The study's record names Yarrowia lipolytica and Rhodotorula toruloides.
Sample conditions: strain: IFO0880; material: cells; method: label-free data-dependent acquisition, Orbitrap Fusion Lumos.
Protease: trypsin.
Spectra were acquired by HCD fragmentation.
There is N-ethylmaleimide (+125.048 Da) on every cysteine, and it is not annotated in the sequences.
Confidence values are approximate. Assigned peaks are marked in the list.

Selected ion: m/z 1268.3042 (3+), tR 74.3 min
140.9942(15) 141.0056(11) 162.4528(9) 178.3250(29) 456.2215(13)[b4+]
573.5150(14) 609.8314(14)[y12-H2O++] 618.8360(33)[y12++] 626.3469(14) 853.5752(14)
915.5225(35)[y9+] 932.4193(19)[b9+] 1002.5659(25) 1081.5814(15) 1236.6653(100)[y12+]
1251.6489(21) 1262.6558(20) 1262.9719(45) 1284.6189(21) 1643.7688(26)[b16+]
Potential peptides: {"RPSDFSGNAPSEGLEVPGGAEASALAVPHSPSLGSIVSR": 0.60}